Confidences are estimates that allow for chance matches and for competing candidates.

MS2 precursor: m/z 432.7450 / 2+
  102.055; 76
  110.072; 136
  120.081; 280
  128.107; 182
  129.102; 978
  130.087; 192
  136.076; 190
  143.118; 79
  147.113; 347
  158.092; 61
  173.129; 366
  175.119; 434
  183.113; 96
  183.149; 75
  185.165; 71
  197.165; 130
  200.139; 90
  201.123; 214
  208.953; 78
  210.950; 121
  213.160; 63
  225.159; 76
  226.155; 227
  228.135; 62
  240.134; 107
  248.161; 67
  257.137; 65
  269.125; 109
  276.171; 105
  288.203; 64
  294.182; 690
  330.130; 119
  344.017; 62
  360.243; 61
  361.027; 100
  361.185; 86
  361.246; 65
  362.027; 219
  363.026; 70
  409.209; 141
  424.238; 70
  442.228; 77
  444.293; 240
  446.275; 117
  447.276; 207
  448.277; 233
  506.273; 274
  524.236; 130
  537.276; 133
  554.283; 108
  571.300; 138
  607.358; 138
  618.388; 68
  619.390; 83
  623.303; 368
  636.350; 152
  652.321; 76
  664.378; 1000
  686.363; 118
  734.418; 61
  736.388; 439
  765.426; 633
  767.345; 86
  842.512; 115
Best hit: KLVDDFK - very high
PTMs: none
Theoretical neutral mass: 863.4753 Da
Mass error: +0.2 ppm
Share of listed intensity explained: 34%
Source protein: ATP synthase subunit alpha (atpA, Q9KNH3)
Protein positions: 502-508
Precursor neutral mass: 863.475 Da
Residues the ladder does not order: none
Marked peaks: immonium F at 120.081, y1-H2O at 129.102, y1-NH3 at 130.087, y1 at 147.113, b2-NH3 at 225.159, y2-H2O at 276.171, y2 at 294.182, internal-VDD at 330.130, y3 at 409.209, y4 at 524.236, b5-NH3 at 554.283, y5 at 623.303, y6 at 736.388

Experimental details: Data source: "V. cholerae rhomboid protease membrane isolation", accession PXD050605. organism=Vibrio cholerae O1 biovar El Tor str. N16961. Experimental condition: strain: N16961; material: membrane fraction; fraction: gel band 10. The digesting enzyme was trypsin. The data come from Orbitrap Fusion Lumos.